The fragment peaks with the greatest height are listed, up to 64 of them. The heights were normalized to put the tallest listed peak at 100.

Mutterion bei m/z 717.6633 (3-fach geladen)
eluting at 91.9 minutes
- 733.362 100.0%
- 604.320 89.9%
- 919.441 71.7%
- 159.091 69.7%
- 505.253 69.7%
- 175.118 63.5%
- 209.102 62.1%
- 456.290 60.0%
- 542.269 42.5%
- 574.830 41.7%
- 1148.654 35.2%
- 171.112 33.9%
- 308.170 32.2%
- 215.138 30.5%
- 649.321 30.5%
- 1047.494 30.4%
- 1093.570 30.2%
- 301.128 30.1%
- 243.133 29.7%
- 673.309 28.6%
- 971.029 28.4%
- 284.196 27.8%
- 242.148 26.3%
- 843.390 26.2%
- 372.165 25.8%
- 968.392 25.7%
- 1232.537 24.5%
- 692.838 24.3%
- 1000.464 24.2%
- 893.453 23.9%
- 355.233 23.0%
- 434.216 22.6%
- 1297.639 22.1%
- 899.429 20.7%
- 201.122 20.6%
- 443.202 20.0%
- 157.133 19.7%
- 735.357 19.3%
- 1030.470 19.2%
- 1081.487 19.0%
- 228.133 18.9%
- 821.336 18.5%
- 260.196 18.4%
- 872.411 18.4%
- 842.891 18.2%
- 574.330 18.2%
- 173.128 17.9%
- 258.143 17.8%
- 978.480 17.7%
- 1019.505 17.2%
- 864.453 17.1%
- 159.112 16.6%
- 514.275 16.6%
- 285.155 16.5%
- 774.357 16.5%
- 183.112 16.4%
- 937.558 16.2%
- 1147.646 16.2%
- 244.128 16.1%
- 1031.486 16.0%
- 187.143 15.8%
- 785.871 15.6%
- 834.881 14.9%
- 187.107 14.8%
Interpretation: YHAAVMTNSEQWEVAC[+57.0215]VR
Match probability: 0.99
Could also be: nothing close
Modified residues: carbamidomethylation on C16
Molecular formula: C92H139N27O29S2
Monoisotopic mass: 2149.9673 Da
Precursor mass error: +0.3 ppm
Share of listed intensity explained: 47%
Backbone bonds with an ion: 13 of 17
Organism: Sparus aurata
Observed mass: 2149.968 Da
Residues whose order the peaks leave open: Y1-H2, N8-E10, C16-V17
Peak annotations: Imm-W (159.09) | AV internal (171.11) | y1 (175.12) | HA internal (209.10) | AAV internal (242.15) | b2 (301.13) | b3 (372.17) | y3 (434.22) | b4 (443.20) | y4 (505.25) | a5 (514.28) | b5 (542.27) | y5 (604.32) | b6 (673.31) | y6 (733.36) | b7 (774.36) | y7 (919.44) | y8-NH3 (1030.47) | y8 (1047.49) | b11 (1232.54)

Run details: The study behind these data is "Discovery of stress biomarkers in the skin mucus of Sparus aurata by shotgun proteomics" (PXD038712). Species of origin: Sparus aurata. Sample details: material: skin mucus; treatment: hypoxia. Digest: trypsin. Spectra from Q Exactive.